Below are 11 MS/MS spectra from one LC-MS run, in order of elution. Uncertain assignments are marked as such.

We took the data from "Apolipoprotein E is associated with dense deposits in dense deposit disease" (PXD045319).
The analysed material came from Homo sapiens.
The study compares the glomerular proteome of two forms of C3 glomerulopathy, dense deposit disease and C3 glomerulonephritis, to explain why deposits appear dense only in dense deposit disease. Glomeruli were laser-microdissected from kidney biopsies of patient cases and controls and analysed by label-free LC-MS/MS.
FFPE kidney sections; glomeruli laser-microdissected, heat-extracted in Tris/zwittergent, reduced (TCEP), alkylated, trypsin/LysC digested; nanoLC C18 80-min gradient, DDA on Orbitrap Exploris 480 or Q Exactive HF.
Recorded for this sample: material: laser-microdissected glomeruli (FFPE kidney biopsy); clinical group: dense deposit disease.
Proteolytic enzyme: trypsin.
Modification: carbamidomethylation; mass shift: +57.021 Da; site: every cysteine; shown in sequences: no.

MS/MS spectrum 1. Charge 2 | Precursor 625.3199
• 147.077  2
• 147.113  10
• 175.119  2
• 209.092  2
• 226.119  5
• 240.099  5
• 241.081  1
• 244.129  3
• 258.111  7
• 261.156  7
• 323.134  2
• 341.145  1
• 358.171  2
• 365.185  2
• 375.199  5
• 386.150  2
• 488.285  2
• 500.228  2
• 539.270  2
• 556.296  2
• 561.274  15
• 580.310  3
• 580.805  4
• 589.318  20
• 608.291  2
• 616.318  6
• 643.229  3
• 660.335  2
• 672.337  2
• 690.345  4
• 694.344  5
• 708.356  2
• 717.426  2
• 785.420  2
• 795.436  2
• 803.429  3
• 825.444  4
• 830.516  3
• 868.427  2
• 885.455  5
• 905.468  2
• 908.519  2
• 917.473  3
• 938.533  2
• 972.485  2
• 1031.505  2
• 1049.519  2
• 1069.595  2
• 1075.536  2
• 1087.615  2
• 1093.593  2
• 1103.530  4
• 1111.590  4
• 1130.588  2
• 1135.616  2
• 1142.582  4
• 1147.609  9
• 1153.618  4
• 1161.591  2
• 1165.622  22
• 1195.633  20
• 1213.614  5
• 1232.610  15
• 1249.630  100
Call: RRQDSLESMK (prob. 90%)
Elemental formula: C49H88N18O18S
Intensity explained: 38%
From protein: Desmoplakin (DSP, P15924)
Protein positions: 907-916
Labelled peaks: 147.113: y1 | 365.185: y3 | 539.270: b4-17 | 556.296: b4 | 616.318: p-18^2 | 694.344: y6 | 868.427: b7-17 | 885.455: b7 | 972.485: b8 | 1075.536: a9 | 1103.530: b9 | 1249.630: p

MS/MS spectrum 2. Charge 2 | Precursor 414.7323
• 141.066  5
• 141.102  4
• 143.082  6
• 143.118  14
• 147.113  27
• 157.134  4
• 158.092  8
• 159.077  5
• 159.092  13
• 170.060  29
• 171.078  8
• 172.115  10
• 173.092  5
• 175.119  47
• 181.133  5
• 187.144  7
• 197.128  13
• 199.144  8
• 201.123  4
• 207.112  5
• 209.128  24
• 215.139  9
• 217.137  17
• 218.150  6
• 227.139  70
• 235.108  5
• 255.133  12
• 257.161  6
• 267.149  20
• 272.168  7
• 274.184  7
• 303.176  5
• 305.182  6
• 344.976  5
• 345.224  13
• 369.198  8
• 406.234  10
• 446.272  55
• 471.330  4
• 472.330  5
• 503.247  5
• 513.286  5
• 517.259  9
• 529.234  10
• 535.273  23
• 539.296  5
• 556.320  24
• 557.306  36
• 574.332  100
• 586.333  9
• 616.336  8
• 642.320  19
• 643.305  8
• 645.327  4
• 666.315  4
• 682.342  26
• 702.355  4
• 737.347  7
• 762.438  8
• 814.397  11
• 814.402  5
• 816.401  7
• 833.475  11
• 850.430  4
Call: ELPGERK (prob. 35%)
Labelled peaks: 147.113: y1 | 215.139: a2 | 586.333: y5 | 682.342: b6

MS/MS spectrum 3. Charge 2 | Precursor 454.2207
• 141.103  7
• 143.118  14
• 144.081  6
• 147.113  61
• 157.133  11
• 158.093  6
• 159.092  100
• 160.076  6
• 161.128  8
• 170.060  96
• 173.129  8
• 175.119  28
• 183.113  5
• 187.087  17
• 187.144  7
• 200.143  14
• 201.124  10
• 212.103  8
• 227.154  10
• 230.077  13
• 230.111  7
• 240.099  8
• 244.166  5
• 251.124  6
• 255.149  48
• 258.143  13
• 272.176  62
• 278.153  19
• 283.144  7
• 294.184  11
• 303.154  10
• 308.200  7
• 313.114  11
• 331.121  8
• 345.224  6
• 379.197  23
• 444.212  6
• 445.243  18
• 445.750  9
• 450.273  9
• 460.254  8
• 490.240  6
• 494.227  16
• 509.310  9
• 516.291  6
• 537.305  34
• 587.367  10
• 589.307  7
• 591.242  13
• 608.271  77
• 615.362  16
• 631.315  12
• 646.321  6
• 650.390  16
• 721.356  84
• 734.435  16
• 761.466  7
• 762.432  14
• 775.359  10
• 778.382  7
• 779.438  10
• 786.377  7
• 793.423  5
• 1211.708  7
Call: WINDTMK (prob. 99%)
Elemental formula: C40H62N10O12S
Intensity explained: 42%
From protein: Kallikrein-7 (KLK7, P49862)
Protein positions: 244-250
Labelled peaks: 147.113: y1 | 159.092: imm(W) | 230.077: int(ND) | 272.176: a2 | 278.153: y2 | 379.197: y3 | 444.212: int(INDT) | 494.227: y4 | 591.242: y5-17 | 608.271: y5 | 721.356: y6

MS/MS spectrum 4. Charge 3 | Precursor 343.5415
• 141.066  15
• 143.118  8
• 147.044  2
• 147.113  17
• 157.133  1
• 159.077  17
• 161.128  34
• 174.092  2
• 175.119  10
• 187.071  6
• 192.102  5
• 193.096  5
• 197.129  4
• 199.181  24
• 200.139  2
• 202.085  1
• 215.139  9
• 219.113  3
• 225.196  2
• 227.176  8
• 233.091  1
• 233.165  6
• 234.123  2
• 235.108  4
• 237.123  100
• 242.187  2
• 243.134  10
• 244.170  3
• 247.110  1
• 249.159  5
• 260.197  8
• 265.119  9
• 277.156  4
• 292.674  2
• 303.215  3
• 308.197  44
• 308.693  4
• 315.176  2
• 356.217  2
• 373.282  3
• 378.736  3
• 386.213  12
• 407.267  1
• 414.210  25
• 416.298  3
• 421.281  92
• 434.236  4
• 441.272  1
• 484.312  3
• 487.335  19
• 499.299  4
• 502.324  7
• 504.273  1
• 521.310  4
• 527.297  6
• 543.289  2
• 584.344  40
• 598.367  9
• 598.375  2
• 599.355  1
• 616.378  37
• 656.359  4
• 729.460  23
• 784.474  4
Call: GELLEAIKR (prob. 99%)
Elemental formula: C45H81N13O14
Intensity explained: 20%
From protein: Superoxide dismutase [Mn], mitochondrial (SOD2, P04179)
Protein positions: 115-123
Labelled peaks: 159.077: a2 | 175.119: y1 | 187.071: b2 | 200.139: y3-17^2 | 244.170: y4^2 | 303.215: y2 | 308.693: y5^2 | 416.298: y3 | 487.335: y4 | 598.367: y5-18 | 599.355: y5-17 | 616.378: y5 | 729.460: y6

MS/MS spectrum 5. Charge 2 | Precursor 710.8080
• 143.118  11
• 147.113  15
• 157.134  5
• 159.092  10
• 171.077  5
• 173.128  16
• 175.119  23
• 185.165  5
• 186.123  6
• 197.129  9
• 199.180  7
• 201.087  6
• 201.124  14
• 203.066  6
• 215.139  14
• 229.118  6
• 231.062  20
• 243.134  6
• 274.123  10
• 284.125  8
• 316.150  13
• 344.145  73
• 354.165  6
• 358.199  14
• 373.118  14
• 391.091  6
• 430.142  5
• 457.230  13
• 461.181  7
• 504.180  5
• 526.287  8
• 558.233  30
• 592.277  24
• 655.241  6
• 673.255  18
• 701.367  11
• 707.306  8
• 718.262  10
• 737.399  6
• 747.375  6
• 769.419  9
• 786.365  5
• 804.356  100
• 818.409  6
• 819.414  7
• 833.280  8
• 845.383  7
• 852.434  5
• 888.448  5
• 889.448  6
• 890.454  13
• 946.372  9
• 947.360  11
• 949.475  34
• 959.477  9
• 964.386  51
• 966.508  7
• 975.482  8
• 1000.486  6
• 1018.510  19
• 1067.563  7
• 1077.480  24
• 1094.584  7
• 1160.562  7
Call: DDILCPDCGKDI (prob. 99%)
Elemental formula: C57H93N15O23S2
Intensity explained: 52%
From protein: Four and a half LIM domains protein 2 (FHL2, Q14192)
Protein positions: 268-279
Labelled peaks: 186.123: int(GK) | 203.066: a2 | 229.118: y2-18 | 231.062: b2 | 274.123: int(LC) | 316.150: a3 | 344.145: b3 | 358.199: y3-17 | 373.118: int(CPD) | 430.142: int(PDCG) | 457.230: b4 | 461.181: int(DCGK) | 558.233: int(PDCGK) | 592.277: y5 | 707.306: y6 | 804.356: y7 | 946.372: y8-18 | 947.360: y8-17 | 964.386: y8 | 1077.480: y9

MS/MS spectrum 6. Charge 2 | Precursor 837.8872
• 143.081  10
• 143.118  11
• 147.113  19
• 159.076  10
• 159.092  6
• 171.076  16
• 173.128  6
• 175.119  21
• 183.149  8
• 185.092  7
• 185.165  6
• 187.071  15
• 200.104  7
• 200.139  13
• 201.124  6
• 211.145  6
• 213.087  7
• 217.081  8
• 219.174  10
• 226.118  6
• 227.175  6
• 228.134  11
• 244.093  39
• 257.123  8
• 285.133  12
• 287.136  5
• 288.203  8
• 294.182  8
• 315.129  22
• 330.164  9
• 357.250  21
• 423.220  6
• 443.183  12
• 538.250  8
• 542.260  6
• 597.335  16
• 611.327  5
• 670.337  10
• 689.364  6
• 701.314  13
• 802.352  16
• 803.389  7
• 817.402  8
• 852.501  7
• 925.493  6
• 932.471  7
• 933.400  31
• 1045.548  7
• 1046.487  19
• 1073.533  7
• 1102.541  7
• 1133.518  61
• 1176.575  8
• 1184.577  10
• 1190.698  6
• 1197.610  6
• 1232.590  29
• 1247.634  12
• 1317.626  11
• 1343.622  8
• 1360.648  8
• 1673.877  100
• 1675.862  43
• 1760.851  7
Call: DAGAQVSIMTYDEFK (prob. 99%)
Elemental formula: C73H111N17O26S
Intensity explained: 41%
From protein: DNA dC->dU-editing enzyme APOBEC-3A (APOBEC3A, P31941)
Protein positions: 145-159
Labelled peaks: 147.113: y1 | 159.076: a2 | 187.071: b2 | 200.104: int(AGA) | 244.093: b3 | 257.123: int(GAQ) | 287.136: a4 | 294.182: y2 | 315.129: b4 | 423.220: y3 | 443.183: b5 | 538.250: y4 | 542.260: b6 | 701.314: y5 | 802.352: y6 | 933.400: y7 | 1046.487: y8 | 1133.518: y9 | 1232.590: y10 | 1343.622: y11-17 | 1360.648: y11
Likely interfering peptide: SELVAMLEEEELRK, 2+, precursor 838.43. Ions: 217.081: b2 | 330.164: b3 | 932.471: y7 | 1045.548: y8 | 1247.634: y10

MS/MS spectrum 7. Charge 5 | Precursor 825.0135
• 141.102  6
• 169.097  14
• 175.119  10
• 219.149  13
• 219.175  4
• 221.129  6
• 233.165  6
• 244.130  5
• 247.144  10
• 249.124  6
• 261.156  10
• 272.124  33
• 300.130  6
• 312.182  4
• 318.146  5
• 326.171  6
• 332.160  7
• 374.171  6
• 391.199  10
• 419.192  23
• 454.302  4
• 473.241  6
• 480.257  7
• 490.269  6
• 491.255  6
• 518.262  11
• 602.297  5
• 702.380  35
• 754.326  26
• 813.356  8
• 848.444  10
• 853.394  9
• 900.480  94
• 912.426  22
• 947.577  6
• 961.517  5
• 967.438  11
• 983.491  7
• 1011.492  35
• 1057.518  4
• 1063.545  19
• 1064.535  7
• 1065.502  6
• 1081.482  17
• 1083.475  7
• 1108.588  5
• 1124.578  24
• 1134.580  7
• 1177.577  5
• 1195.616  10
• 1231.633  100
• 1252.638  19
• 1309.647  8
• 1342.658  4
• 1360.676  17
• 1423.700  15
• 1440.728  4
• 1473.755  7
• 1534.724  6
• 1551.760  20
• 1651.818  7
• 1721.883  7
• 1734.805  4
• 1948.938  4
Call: GDVFVPMESRPDVVLQGNQMSITFLEPAYPTPGHVHR (prob. 90%)
Elemental formula: C184H282N50O54S2
Intensity explained: 55%
From protein: Laminin subunit alpha-5 (LAMA5, O15230)
Protein positions: 1723-1759
Labelled peaks: 141.102: int(PA-28) | 169.097: int(PA) | 175.119: y1 | 219.149: int(VF-28) | 221.129: int(TF-28) | 244.130: a3 | 247.144: int(VF) | 249.124: int(TF) | 272.124: b3 | 300.130: int(QGN) | 332.160: int(PAY) | 391.199: a4 | 419.192: b4 | 490.269: a5 | 518.262: b5 | 702.380: y6 | 900.480: y8 | 1063.545: y9 | 1134.580: y10 | 1231.633: y11 | 1342.658: y12-18 | 1360.676: y12 | 1473.755: y13 | 1721.883: y15

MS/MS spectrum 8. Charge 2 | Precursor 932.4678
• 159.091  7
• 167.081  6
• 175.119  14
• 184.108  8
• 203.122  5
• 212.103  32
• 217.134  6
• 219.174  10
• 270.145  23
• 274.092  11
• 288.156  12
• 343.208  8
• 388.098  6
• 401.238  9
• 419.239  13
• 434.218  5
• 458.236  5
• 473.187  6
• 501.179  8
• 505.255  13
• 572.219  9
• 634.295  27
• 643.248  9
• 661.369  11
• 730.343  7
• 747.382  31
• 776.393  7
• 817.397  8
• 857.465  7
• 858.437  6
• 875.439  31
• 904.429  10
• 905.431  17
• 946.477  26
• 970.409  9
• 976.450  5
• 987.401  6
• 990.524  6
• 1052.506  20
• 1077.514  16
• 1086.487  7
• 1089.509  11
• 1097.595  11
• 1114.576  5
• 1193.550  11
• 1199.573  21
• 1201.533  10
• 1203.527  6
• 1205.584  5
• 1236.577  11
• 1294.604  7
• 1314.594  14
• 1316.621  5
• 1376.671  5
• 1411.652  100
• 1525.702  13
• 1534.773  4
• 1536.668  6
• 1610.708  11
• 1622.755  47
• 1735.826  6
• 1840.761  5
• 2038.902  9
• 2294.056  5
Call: KIPNPDFFEDLEPFR (prob. 99%)
Elemental formula: C88H126N20O25
Intensity explained: 35%
From protein: Calnexin (CANX, P27824)
Protein positions: 401-415
Labelled peaks: 175.119: y1 | 419.239: y3 | 661.369: y5 | 776.393: y6 | 905.431: y7 | 1052.506: y8 | 1199.573: y9 | 1314.594: y10 | 1411.652: y11 | 1525.702: y12 | 1622.755: y13 | 1735.826: y14
Likely interfering peptide: SSILLDVKPWDDETDMAQLEACVR, 3+, precursor 931.11. Ions: 288.156: b3 | 401.238: b4 | 434.218: y3 | 505.255: y4 | 634.295: y5 | 747.382: y6 | 875.439: y7 | 946.477: y8 | 1077.514: y9

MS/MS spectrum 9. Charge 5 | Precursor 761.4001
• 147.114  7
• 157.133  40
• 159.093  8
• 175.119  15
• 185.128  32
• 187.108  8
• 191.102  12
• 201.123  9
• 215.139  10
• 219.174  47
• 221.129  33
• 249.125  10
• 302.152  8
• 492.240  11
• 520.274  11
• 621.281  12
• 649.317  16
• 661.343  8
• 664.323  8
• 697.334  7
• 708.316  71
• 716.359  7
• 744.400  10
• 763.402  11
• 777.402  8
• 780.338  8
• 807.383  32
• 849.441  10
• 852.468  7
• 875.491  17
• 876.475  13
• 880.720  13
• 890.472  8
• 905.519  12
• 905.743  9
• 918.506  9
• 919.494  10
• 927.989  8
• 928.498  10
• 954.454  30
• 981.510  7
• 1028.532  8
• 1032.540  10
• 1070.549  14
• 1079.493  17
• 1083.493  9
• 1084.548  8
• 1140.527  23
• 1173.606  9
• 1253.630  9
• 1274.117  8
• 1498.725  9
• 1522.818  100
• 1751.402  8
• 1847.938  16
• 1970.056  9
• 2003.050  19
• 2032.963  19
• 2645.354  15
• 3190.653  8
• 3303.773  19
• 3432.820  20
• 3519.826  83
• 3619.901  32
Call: ALVSELSEHLRDPLTSLSHTELEAAEVILEHAHR (prob. 90%)
Elemental formula: C165H268N48O55
Intensity explained: 25%
From protein: F-BAR and double SH3 domains protein 1 (FCHSD1, Q86WN1)
Protein positions: 236-269
Labelled peaks: 157.133: a2 | 175.119: y1 | 185.128: b2 | 520.274: y4 | 649.317: y5 | 744.400: y13^2 | 875.491: y7 | 927.989: y16^2 | 928.498: y16^2 iso1 | 1751.402: y31-18^2 | 3190.653: y28 | 3303.773: y29 | 3519.826: y31
Likely interfering peptide: TFPGFFSPM[Oxidation]LGEFVSETESR, 3+, precursor 761.02. Ions: 249.125: b2 | 492.240: y4 | 697.334: b6 | 708.316: y6 | 807.383: y7 | 954.454: y8 | 1083.493: y9 | 1140.527: y10

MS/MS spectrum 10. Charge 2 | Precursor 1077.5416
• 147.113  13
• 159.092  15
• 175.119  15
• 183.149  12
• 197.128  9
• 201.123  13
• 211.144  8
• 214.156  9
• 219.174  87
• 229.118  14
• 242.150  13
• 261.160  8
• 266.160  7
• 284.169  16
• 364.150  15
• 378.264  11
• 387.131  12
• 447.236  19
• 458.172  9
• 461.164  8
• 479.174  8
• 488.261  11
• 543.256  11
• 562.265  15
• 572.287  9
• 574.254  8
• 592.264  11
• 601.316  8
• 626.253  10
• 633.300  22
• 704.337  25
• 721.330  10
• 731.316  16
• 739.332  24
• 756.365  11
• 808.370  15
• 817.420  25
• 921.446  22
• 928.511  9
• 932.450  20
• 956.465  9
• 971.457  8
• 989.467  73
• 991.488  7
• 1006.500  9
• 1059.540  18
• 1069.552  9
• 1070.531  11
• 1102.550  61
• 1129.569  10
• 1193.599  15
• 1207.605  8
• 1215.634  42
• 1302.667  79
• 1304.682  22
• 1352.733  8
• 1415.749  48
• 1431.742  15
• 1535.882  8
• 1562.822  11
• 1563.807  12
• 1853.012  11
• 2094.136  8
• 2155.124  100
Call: IDFSEFLSLLGDIAADYHK (prob. 99%)
Elemental formula: C100H148N22O31
Intensity explained: 51%
From protein: Protein S100-A7A (S100A7A, Q86SG5)
Protein positions: 70-88
Labelled peaks: 147.113: y1 | 201.123: a2 | 229.118: b2 | 261.160: int(FL) | 266.160: y2-18 | 284.169: y2 | 364.150: int(FSE) | 447.236: y3 | 479.174: int(DFSE) | 562.265: y4 | 574.254: b5-18 | 592.264: b5 | 633.300: y5 | 704.337: y6 | 721.330: b6-18 | 739.332: b6 | 817.420: y7 | 921.446: b8-18 | 932.450: y8 | 971.457: y9-18 | 989.467: y9 | 1102.550: y10 | 1215.634: y11 | 1302.667: y12 | 1415.749: y13 | 1562.822: y14

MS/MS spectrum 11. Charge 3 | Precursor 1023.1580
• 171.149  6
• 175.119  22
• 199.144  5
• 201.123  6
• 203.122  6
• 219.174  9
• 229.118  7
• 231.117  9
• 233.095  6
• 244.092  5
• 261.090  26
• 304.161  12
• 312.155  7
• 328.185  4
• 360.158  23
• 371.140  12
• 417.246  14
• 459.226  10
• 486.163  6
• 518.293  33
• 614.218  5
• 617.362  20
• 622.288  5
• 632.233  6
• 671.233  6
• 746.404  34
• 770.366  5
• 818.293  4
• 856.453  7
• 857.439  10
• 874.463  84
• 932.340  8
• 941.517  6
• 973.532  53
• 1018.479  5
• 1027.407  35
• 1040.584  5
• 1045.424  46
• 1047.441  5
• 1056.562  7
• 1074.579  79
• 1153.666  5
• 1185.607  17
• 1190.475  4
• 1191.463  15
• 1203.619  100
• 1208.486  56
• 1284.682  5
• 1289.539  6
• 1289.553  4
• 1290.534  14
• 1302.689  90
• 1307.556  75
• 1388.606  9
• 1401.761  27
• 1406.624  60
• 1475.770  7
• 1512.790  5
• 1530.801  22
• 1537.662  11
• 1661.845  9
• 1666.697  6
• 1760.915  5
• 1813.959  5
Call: EMQDQGENLYVVMEVVETVQEVTLER (prob. 99%)
Elemental formula: C130H211N33O48S2
Intensity explained: 94%
From protein: Gasdermin-A (GSDMA, Q96QA5)
Protein positions: 142-167
Labelled peaks: 171.149: int(VV-28) | 175.119: y1 | 199.144: int(VV) | 201.123: int(TV) | 203.122: int(VM-28) | 229.118: int(EV) | 231.117: int(VM) | 233.095: a2 | 244.092: int(QD) | 261.090: b2 | 304.161: y2 | 328.185: int(EVV) | 360.158: int(VME) | 371.140: b3-18 | 417.246: y3 | 459.226: int(VVME) | 486.163: b4-18 | 518.293: y4 | 614.218: b5-18 | 617.362: y5 | 632.233: b5 | 746.404: y6 | 818.293: b7 | 856.453: y7-18 | 857.439: y7-17 | 874.463: y7 | 932.340: b8 | 973.532: y8 | 1027.407: b9-18 | 1045.424: b9 | 1056.562: y9-18 | 1074.579: y9 | 1185.607: y10-18 | 1190.475: b10-18 | 1191.463: b10-17 | 1203.619: y10 | 1208.486: b10 | 1284.682: y11-18 | 1289.553: b11-18 | 1290.534: b11-17 | 1302.689: y11 | 1307.556: b11 | 1388.606: b12-18 | 1401.761: y12 | 1406.624: b12 | 1512.790: y13-18 | 1530.801: y13 | 1537.662: b13 | 1661.845: y14 | 1666.697: b14 | 1760.915: y15